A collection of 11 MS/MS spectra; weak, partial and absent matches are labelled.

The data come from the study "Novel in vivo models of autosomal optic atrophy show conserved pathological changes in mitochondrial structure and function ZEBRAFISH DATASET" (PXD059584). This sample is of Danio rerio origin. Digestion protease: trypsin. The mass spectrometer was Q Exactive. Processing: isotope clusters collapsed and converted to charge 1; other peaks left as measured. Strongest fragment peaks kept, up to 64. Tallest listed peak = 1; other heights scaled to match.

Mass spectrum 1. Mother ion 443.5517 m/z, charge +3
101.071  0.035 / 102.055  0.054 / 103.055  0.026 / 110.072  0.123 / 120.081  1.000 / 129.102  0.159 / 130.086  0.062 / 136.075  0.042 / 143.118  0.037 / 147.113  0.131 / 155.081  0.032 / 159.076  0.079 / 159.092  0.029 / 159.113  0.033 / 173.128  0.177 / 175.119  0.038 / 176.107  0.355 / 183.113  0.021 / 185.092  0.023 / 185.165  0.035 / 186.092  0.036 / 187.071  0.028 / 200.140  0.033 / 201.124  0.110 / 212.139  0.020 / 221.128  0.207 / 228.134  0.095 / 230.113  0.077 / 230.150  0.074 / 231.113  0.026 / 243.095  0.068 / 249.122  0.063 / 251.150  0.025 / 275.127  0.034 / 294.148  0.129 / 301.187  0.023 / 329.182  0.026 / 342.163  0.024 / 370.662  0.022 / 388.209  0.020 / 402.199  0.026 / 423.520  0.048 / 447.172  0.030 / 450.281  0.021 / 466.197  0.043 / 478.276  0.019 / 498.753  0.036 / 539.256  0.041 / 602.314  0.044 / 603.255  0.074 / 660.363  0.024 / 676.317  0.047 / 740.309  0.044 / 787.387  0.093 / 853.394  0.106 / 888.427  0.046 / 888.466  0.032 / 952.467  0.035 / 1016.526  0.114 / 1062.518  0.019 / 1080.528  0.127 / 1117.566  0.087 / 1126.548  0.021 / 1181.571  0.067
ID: FTGAVLHHGN[+0.9840]M[+15.9949]K
ID confidence: 0.98
Other possibilities: none
Stretches of unproven order: G3-A4, G9-N10
Fragment ions:
mz,ion
147.113,y(1)
294.148,y(2)
466.197,y(4)
603.255,y(5)
740.309,y(6)
370.662,y(6)++
853.394,y(7)
952.467,y(8)
1080.528,y(10)
1181.571,y(11)
249.122,b(2)
129.102,y(1)-H2O
130.086,y(1)-NH3
230.150,y(2)-CH4SO
402.199,y(4)-CH4SO
539.256,y(5)-CH4SO
676.317,y(6)-CH4SO
888.466,y(8)-CH4SO
1016.526,y(10)-CH4SO
231.113,b(2)-H2O
221.128,a(2)
159.076,int(TG)
228.134,int(GAV)
230.113,int(TGA)
251.150,int(LH)
275.127,int(HH)
329.182,int(TGAV)
388.209,int(LHH)
447.172,int(HHGN[+0.9840])
110.072,imm(H)
120.081,imm(F)

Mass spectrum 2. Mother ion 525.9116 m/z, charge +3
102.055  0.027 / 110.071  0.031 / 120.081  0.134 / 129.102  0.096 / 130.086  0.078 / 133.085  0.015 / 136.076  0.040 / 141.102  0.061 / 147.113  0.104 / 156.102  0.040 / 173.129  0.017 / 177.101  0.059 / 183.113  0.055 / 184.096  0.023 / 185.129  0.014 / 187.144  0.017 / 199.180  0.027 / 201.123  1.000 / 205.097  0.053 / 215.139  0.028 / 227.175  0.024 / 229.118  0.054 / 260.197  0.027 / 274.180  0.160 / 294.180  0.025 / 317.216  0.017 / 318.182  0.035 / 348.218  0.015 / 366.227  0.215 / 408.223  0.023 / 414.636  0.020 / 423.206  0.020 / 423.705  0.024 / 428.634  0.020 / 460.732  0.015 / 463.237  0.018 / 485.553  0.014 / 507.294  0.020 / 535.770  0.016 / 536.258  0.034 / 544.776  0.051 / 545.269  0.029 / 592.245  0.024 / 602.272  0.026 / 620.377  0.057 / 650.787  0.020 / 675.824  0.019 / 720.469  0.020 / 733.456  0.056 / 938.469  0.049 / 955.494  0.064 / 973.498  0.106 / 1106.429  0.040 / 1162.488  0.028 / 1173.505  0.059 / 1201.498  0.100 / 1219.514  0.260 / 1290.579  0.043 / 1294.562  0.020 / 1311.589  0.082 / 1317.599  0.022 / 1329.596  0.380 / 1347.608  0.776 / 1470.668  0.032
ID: DLGSDDSQFLSLLK + a calcium ion in place of two protons (+37.947 Da) (site open)
ID confidence: 0.90
Other possibilities: none
Source protein: Glutamate receptor (si:ch211-251b21.1, B8JLR6)
Fragment ions:
mz,ion
147.113,y(1)
260.197,y(2)
187.144,y(3)++
720.469,y(6)
1290.579,y(11)
1347.608,y(12)
229.118,b(2)
129.102,y(1)-H2O
130.086,y(1)-NH3
536.258,y(9)-NH3++
1329.596,y(12)-H2O
201.123,a(2)
199.180,int(LL-CO)
227.175,int(LL)
120.081,imm(F)

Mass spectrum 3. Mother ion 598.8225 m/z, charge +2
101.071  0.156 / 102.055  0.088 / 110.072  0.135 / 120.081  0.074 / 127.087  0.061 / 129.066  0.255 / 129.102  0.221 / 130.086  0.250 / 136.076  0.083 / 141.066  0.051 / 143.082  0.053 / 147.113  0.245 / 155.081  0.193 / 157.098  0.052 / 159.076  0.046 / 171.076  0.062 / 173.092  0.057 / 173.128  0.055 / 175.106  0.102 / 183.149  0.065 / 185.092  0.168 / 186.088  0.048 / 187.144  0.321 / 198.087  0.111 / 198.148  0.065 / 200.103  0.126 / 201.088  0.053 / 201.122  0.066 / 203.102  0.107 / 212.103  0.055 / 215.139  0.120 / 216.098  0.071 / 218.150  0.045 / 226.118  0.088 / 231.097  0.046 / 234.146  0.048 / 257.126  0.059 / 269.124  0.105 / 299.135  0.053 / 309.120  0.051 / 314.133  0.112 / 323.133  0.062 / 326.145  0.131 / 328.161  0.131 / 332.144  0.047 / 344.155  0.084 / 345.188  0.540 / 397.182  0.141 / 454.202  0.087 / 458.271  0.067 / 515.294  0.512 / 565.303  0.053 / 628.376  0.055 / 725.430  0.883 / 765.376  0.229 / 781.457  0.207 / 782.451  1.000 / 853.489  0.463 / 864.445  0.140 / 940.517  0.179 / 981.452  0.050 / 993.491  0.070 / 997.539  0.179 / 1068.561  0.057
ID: GAAGSAGPIGLP[+15.9949]GR
ID confidence: 0.70
Other possibilities: anything else - 0.30
Fragment ions:
mz,ion
345.188,y(3)
458.271,y(4)
515.294,y(5)
628.376,y(6)
725.430,y(7)
782.451,y(8)
853.489,y(9)
940.517,y(10)
997.539,y(11)
129.066,b(2)
200.103,b(3)
257.126,b(4)
344.155,b(5)
328.161,y(3)-NH3
326.145,b(5)-H2O
397.182,b(6)-H2O
454.202,b(7)-H2O
101.071,a(2)
127.087,int(GP-CO)
141.066,int(SA-H2O)
143.082,int(AA)
155.081,int(GP)
159.076,int(SA)
171.076,int(P[+15.9949]G)
198.087,int(AGS-H2O)
216.098,int(AGS)
226.118,int(AGP)

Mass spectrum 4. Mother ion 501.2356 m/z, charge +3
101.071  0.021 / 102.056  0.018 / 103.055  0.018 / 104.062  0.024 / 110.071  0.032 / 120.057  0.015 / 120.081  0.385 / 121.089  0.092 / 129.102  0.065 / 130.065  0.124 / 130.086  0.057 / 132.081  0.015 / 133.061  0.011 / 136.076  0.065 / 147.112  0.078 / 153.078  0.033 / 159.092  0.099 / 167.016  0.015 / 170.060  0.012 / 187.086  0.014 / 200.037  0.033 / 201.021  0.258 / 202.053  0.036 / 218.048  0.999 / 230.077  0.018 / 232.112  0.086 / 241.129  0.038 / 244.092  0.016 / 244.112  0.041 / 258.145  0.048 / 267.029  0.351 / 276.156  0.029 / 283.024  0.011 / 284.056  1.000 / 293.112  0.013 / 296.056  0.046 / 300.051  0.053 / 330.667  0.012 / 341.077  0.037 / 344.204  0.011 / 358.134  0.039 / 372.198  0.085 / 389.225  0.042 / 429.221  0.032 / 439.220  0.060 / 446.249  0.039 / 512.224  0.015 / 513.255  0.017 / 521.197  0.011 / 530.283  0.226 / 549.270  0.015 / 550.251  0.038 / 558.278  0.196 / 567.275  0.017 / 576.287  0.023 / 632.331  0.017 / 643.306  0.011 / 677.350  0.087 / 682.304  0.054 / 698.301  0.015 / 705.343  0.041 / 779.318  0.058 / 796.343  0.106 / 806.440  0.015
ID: TRNWFNDQYEK picked at isotope +1
ID confidence: 0.99
Other possibilities: none
Source protein: Apolipoprotein C-I (apoc1, E9QDI1)
Stretches of unproven order: T1-N3
Fragment ions:
mz,ion
147.112,y(1)
276.156,y(2)
439.220,y(3)
567.275,y(4)
682.304,y(5)
796.343,y(6)
372.198,b(3)
558.278,b(4)
705.343,b(5)
129.102,y(1)-H2O
130.086,y(1)-NH3
258.145,y(2)-H2O
549.270,y(4)-H2O
550.251,y(4)-NH3
779.318,y(6)-NH3
241.129,b(2)-NH3
344.204,a(3)
530.283,a(4)
677.350,a(5)
358.134,int(NDQ)
521.197,int(NDQY)
101.071,imm(Q)
102.056,imm(E)
120.081,imm(F)
136.076,imm(Y)
159.092,imm(W)

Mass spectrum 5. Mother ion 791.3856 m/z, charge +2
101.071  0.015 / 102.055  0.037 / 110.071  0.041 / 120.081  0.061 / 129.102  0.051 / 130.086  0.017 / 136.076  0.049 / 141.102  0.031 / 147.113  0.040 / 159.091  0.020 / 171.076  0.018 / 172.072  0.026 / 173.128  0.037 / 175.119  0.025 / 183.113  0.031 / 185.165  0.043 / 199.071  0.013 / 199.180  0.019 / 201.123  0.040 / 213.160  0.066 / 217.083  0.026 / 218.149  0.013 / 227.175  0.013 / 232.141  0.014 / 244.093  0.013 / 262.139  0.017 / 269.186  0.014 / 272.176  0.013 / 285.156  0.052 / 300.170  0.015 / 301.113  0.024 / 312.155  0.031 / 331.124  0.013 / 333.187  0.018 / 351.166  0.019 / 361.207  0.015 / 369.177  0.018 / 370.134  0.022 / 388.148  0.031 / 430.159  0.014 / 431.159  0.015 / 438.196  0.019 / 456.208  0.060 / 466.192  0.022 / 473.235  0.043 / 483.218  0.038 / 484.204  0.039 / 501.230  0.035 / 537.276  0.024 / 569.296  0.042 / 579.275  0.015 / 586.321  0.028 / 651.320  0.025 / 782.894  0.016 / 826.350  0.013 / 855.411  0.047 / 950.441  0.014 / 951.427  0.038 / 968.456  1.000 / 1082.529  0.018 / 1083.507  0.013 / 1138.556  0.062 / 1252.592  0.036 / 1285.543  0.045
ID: ISENGLP[+15.9949]GFNGFTGR
ID confidence: 0.90
Other possibilities: none
Source protein: Collagen alpha-5(IV) chain isoform X1 (col4a5, A0AC58FXL4)
Stretches of unproven order: I1-S2, G8-F9, G11-F12
Fragment ions:
mz,ion
175.119,y(1)
232.141,y(2)
333.187,y(3)
537.276,y(5)
651.320,y(6)
855.411,y(8)
968.456,y(9)
1138.556,y(11)
1252.592,y(12)
201.123,b(2)
501.230,b(5)
950.441,y(9)-H2O
951.427,y(9)-NH3
183.113,b(2)-H2O
312.155,b(3)-H2O
483.218,b(5)-H2O
484.204,b(5)-NH3
173.128,a(2)
473.235,a(5)
171.076,int(P[+15.9949]G)
172.072,int(NG)
199.071,int(SE-H2O)
217.083,int(SE)
244.093,int(EN)
285.156,int(NGL)
301.113,int(ENG)
331.124,int(SEN)
388.148,int(SENG)
102.055,imm(E)
120.081,imm(F)

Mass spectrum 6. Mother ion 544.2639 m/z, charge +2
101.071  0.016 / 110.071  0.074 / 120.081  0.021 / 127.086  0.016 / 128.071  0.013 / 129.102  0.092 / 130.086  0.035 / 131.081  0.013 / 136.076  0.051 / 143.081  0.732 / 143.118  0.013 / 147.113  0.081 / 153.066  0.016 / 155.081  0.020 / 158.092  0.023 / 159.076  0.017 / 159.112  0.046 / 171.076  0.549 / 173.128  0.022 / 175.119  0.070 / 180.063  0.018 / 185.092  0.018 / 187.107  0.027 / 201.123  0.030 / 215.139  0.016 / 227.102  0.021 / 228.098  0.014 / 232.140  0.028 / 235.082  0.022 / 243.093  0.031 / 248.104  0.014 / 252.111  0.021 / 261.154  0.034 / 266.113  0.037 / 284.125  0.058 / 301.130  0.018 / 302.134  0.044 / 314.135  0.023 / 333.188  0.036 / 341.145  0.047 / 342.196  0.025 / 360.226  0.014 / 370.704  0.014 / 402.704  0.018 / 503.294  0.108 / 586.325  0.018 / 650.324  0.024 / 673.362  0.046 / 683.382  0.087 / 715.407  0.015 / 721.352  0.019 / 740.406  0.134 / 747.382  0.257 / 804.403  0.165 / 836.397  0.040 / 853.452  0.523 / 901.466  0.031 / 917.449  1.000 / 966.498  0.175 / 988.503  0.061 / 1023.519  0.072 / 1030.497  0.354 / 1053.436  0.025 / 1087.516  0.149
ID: GP[+15.9949]P[+15.9949]GPM[+15.9949]GLTGR
ID confidence: 0.85
Other possibilities: anything else - 0.15
Stretches of unproven order: G7-L8
Fragment ions:
mz,ion
175.119,y(1)
232.140,y(2)
333.188,y(3)
503.294,y(5)
650.324,y(6)
747.382,y(7)
804.403,y(8)
402.704,y(8)++
917.449,y(9)
1030.497,y(10)
171.076,b(2)
284.125,b(3)
341.145,b(4)
158.092,y(1)-NH3
683.382,y(7)-CH4SO
740.406,y(8)-CH4SO
370.704,y(8)-CH4SO++
853.452,y(9)-CH4SO
966.498,y(10)-CH4SO
153.066,b(2)-H2O
266.113,b(3)-H2O
143.081,a(2)
1087.516,p
127.086,int(GP-CO)
131.081,int(TG-CO)
155.081,int(GP)
159.076,int(TG)
215.139,int(LT)
227.102,int(P[+15.9949]P[+15.9949])

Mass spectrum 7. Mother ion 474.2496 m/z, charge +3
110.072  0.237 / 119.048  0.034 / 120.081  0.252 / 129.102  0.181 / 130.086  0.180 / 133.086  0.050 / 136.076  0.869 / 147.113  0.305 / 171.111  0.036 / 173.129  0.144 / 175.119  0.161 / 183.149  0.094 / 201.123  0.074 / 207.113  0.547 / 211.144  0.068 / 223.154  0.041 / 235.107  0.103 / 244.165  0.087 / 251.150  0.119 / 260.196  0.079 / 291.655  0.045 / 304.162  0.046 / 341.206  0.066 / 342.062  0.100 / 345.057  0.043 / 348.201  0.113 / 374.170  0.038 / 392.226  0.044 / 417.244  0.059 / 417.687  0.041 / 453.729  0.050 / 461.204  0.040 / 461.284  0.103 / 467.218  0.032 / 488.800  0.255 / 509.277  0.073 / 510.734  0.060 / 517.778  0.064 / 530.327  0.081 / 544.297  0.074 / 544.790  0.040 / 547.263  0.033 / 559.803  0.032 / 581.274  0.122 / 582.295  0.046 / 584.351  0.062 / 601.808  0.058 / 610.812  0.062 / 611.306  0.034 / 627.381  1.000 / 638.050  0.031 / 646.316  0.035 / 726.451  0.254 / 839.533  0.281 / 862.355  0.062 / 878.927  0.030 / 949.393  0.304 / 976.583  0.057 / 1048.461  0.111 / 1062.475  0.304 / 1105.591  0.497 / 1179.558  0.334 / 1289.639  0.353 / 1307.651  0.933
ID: ISDAPAQIVEVLK plus a calcium ion in place of two protons (+37.947 Da), site not determined
ID confidence: 0.90
Other possibilities: none
Fragment ions:
mz,ion
147.113,y(1)
260.196,y(2)
517.778,y(9)++
1105.591,y(10)
610.812,y(11)++
1307.651,y(12)
201.123,b(2)
1062.475,b(10)
129.102,y(1)-H2O
130.086,y(1)-NH3
304.162,y(5)-H2O++
544.297,y(10)-H2O++
544.790,y(10)-NH3++
601.808,y(11)-H2O++
1289.639,y(12)-H2O
173.129,a(2)

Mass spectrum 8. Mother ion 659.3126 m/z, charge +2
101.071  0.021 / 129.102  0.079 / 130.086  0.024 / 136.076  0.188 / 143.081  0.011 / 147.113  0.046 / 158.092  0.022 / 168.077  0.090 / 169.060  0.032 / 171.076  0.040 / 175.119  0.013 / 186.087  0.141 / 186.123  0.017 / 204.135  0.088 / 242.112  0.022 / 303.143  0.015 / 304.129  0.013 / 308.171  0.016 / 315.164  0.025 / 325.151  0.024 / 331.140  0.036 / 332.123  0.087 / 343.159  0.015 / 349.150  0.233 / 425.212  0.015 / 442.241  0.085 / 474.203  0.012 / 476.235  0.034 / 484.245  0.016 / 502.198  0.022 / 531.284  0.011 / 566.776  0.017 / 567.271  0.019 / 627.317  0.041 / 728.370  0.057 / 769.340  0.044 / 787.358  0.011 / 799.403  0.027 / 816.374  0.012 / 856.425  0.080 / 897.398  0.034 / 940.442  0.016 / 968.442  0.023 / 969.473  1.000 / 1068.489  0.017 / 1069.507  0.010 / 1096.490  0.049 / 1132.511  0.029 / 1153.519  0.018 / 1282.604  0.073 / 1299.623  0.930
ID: QGYP[+15.9949]GATGQP[+15.9949]GPR
ID confidence: 0.70
Other possibilities: anything else - 0.30
Fragment ions:
mz,ion
175.119,y(1)
442.241,y(4)
627.317,y(6)
728.370,y(7)
799.403,y(8)
856.425,y(9)
969.473,y(10)
566.776,y(11)++
186.087,b(2)
349.150,b(3)
425.212,y(4)-NH3
476.235,y(10)-H2O++
168.077,b(2)-H2O
169.060,b(2)-NH3
331.140,b(3)-H2O
332.123,b(3)-NH3
502.198,b(5)-NH3
101.071,a(1)
158.092,a(2)
143.081,int(P[+15.9949]G-CO)
171.076,int(P[+15.9949]G)
242.112,int(QP[+15.9949])
343.159,int(P[+15.9949]GAT)
136.076,imm(Y)

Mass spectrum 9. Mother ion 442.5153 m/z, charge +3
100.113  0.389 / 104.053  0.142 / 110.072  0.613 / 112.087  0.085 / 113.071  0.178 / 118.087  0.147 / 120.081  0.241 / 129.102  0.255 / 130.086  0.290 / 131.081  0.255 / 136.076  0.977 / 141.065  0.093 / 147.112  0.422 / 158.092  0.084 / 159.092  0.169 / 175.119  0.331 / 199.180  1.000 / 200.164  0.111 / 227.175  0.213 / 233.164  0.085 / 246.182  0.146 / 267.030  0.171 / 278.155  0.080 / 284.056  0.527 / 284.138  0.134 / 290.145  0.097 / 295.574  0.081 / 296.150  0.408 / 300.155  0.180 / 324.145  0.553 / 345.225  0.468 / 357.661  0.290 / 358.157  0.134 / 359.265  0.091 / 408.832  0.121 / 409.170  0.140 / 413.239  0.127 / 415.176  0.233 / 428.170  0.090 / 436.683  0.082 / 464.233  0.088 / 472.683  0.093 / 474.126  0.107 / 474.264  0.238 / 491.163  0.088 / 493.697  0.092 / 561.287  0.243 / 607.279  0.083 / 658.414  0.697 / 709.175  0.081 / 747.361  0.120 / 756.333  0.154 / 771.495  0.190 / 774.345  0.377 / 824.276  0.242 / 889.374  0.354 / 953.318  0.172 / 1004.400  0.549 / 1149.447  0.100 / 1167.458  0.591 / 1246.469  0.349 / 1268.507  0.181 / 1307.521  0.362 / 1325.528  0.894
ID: GTYDDYVEGLR with a calcium ion in place of two protons (+37.947 Da) (unlocalised)
ID confidence: 0.90
Other possibilities: none
Source protein: Fast skeletal muscle myosin light polypeptide 3 (mylz3, Q9I8U7)
Fragment ions:
mz,ion
175.119,y(1)
345.225,y(3)
474.264,y(4)
889.374,y(7)
1004.400,y(8)
1167.458,y(9)
1268.507,y(10)
158.092,y(1)-NH3
493.697,y(8)-H2O++
1149.447,y(9)-H2O
141.065,b(2)-H2O
131.081,a(2)
1325.528,p
300.155,int(EGL)
112.087,imm(R-NH3)
136.076,imm(Y)

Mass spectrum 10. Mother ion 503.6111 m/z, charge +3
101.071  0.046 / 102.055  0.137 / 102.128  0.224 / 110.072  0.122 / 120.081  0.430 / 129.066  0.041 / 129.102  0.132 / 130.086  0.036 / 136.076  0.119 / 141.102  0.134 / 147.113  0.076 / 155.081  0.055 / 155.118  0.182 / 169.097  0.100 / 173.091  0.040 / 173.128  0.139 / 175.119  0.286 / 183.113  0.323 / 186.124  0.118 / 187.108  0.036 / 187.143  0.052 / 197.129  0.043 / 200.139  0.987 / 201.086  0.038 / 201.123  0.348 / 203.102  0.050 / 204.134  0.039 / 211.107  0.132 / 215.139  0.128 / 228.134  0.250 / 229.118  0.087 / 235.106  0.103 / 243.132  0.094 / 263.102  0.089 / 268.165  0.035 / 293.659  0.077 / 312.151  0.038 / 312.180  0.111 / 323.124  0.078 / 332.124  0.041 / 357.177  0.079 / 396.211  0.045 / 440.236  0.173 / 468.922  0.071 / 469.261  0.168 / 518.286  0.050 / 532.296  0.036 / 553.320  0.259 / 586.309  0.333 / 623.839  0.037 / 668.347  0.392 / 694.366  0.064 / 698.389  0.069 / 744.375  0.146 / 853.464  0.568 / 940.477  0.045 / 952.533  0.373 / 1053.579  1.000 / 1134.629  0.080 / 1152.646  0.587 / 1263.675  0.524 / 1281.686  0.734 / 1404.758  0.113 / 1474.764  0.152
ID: NLEVTVK[+57.0215]DLQHR
ID confidence: 0.75
Other possibilities: anything else - 0.25
Fragment ions:
mz,ion
175.119,y(1)
312.180,y(2)
440.236,y(3)
553.320,y(4)
668.347,y(5)
853.464,y(6)
952.533,y(7)
1053.579,y(8)
1152.646,y(9)
1281.686,y(10)
228.134,b(2)
357.177,b(3)
518.286,y(8)-H2O++
1134.629,y(9)-H2O
1263.675,y(10)-H2O
211.107,b(2)-NH3
200.139,a(2)
173.128,int(VT-CO)
183.113,int(VT-H2O)
201.123,int(VT)
215.139,int(LE-CO)
229.118,int(EV)
243.132,int(LE)
101.071,imm(Q)
102.055,imm(E)
110.072,imm(H)

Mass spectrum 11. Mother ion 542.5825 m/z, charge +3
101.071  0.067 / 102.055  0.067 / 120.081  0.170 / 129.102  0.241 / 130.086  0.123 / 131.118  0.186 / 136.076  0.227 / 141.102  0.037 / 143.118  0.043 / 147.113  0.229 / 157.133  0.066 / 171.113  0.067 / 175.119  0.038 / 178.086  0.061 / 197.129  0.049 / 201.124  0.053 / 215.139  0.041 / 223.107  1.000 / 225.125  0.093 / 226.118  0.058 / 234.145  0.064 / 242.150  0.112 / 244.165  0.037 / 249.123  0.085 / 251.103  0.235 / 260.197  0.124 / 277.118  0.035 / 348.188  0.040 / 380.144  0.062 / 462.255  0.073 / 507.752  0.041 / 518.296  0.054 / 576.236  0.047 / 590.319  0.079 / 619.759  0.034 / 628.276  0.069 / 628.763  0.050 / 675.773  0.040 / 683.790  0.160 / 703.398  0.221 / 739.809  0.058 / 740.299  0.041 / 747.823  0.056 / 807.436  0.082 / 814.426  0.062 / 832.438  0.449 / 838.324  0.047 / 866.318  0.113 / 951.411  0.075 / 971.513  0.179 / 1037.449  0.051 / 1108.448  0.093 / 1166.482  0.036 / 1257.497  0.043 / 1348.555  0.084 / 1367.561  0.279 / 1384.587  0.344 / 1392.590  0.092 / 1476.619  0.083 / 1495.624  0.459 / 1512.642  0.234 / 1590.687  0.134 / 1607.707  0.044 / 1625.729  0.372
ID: LQEAEEQIEAVNSK with a calcium ion in place of two protons (+37.947 Da); the site is not settled
ID confidence: 0.90
Other possibilities: none
Fragment ions:
mz,ion
147.113,y(1)
234.145,y(2)
348.188,y(3)
518.296,y(5)
628.276,y(11)++
1384.587,y(12)
1512.642,y(13)
242.150,b(2)
866.318,b(7)
1108.448,b(9)
1392.590,b(12)
129.102,y(1)-H2O
130.086,y(1)-NH3
1037.449,y(9)-H2O
619.759,y(11)-NH3++
1367.561,y(12)-NH3
683.790,y(12)-H2O++
1495.624,y(13)-NH3
747.823,y(13)-H2O++
225.125,b(2)-NH3
838.324,a(7)
1625.729,p
101.071,imm(Q)
102.055,imm(E)